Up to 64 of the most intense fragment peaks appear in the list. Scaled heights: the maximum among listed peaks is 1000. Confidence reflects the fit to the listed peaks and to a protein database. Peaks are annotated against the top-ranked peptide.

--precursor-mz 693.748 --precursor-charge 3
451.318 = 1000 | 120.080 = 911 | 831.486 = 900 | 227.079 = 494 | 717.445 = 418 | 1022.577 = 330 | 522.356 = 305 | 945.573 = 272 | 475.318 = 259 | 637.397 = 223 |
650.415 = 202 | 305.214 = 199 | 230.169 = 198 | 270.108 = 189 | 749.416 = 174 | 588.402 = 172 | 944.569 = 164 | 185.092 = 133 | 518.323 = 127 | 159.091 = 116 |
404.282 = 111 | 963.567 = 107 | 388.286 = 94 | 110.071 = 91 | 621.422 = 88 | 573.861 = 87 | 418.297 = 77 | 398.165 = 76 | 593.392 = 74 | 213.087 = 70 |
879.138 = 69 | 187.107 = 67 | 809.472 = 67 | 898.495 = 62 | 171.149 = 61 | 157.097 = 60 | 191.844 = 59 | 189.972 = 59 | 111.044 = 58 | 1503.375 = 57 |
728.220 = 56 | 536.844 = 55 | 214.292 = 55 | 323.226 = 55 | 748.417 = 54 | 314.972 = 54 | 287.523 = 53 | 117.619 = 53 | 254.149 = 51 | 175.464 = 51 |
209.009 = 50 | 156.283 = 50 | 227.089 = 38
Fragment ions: 451.318 -> y1 +K(+304.21), 522.356 -> y2 +A, 593.392 -> y3 +A, 650.415 -> y4 +G, 1022.577 -> y8, 475.318 -> b2 +(+304.21)-GI, 588.402 -> b3 +L, 717.445 -> b4 +E, 831.486 -> b5 +N, 944.569 -> b6 +I, 157.097 -> internal PS-CO, 185.092 -> internal PS, 305.214 -> intact tag
Assignment: (+304.21)-GILENIIPSSTGAAK(+304.21) [99%]
Modified residues: a TMTpro tag on the N-terminus and a TMTpro tag on K15; Chemical formula: C80[13C]14H161N19[15N]4O28; Calculated monoisotopic mass: 2078.2233 Da; Matched intensity: 47%; Bonds covered: 10 of 14; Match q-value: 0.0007; Neutral mass: 2078.222 Da; Residues whose order the peaks leave open: G1-I2, P8-T11

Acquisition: The sample was digested using trypsin. Measured on Orbitrap Exploris 480. Processing: isotope clusters collapsed and converted to charge 1; other peaks left as measured.